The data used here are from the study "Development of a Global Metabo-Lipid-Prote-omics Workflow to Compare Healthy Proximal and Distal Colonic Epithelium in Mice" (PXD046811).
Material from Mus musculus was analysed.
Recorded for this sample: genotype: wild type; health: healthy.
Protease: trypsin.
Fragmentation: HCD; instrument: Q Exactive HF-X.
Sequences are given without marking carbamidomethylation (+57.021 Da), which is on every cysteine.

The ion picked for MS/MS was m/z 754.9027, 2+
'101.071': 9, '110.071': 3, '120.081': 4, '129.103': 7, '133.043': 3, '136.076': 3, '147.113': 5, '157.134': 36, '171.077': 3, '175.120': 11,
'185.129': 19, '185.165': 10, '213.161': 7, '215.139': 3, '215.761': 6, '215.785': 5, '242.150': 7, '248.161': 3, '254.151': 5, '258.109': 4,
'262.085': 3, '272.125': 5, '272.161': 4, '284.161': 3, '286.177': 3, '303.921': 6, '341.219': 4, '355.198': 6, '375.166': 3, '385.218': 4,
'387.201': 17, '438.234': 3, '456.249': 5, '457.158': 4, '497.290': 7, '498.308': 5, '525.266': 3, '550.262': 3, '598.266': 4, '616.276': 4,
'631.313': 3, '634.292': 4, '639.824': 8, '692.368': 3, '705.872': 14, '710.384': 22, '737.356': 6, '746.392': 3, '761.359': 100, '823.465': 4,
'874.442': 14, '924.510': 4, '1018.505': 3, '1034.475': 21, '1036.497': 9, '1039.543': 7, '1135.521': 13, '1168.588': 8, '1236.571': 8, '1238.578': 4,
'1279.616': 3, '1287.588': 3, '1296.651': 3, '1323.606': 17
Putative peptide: VLQEDTLPDLHTK - 99%
Modifications: none | Molecular formula: C66H109N17O23 | Calculated monoisotopic mass: 1507.7882 Da | Bond coverage: 10 of 12 | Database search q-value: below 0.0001 | Protein: Basigin (Bsg, P18572) | Location: 177-189 | Protein's organism: Mus musculus | Order not fixed by the main ion series: V1-L2, P8-D9
Peak assignments: 710.384 y6, 185.165 a2, 101.071 Imm-Q, 639.824 y11-H2O^2, 1168.588 y10, 1039.543 y9, 213.161 b2, 129.103 y1-H2O, 498.308 y4, 147.113 y1, 385.218 y3, 924.510 y8, 341.219 b3, 823.465 y7, 1296.651 y11, 248.161 y2, 692.368 y6-H2O, 1279.616 y11-NH3, 110.071 Imm-H, 746.392 precursor-NH3^2
Likely also present: AISTTCIPNYPDR (2+, m/z 754.37): 175.120 y1, 185.129 b2, 272.161 b3, 387.201 y3, 550.262 y4, 634.292 b6, 761.359 y6, 874.442 y7, 1034.475 y8, 1135.521 y9, 1236.571 y10, 1323.606 y11